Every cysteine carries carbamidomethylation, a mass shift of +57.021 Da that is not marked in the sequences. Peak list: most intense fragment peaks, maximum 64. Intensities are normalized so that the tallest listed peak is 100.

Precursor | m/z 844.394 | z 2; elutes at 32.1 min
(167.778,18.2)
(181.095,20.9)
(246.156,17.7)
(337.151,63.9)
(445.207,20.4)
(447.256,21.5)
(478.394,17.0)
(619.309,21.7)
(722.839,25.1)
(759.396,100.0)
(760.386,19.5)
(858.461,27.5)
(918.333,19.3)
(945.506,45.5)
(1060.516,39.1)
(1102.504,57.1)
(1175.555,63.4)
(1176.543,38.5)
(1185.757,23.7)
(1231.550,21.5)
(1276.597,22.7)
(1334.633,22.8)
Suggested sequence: EPQGTDDSVADDIVAR (90%)
Mods: none
Elemental formula: C68H110N20O30
Calculated monoisotopic mass: 1686.7697 Da
Matched intensity: 56%
Protein: Probable serine--tRNA ligase, cytoplasmic (sars-1, Q18678)
Organism: Caenorhabditis elegans
Measured neutral mass: 1686.773 Da
Stretches of unproven order: E1-G4, A10-V14, A15-R16
Annotation:
(167.778,18.2) <none>
(181.095,20.9) <none>
(246.156,17.7) <y2>
(337.151,63.9) <b3-H2O>
(445.207,20.4) <none>
(447.256,21.5) <none>
(478.394,17.0) <none>
(619.309,21.7) <none>
(722.839,25.1) <y14-NH3^2+>
(759.396,100.0) <y7>
(760.386,19.5) <none>
(858.461,27.5) <y8>
(918.333,19.3) <none>
(945.506,45.5) <y9>
(1060.516,39.1) <y10>
(1102.504,57.1) <none>
(1175.555,63.4) <y11>
(1176.543,38.5) <none>
(1185.757,23.7) <none>
(1231.550,21.5) <none>
(1276.597,22.7) <y12>
(1334.633,22.8) <none>

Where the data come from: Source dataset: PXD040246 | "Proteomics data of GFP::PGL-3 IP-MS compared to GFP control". The specimen is from Caenorhabditis elegans. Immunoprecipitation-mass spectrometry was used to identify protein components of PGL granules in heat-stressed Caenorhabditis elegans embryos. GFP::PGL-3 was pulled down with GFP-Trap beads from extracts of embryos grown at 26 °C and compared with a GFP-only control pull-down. Recorded for this sample: material: embryos; treatment: heat stress (26 °C); extract: GFP-Trap immunoprecipitation. Enzymatic digestion was performed using trypsin. Fragmentation: HCD; instrument: Orbitrap Exploris 480.